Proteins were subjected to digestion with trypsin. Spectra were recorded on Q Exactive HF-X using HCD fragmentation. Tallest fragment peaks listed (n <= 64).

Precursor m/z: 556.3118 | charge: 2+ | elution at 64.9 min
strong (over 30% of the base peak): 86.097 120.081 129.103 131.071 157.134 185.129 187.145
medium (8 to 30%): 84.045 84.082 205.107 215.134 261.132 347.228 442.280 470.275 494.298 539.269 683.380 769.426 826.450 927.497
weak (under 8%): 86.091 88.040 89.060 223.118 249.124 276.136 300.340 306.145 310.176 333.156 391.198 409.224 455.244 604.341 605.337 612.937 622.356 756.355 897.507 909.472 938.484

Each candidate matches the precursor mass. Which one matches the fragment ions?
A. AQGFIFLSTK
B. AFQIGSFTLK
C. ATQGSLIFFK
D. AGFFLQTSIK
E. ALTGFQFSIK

E: ALTGFQFSIK.

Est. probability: 0.99
Peak annotations:
84.045 → Q-NH3 immonium
84.082 → K-NH3 immonium
86.097 → L/I immonium
120.081 → F immonium
129.103 → y1-H2O
157.134 → a2
185.129 → b2
276.136 → int(FQ)
306.145 → int(TGF)
333.156 → int(GFQ)
347.228 → y3
455.244 → y8-H2O^2
494.298 → y4
604.341 → y5-H2O
622.356 → y5
769.426 → y6
826.450 → y7
927.497 → y8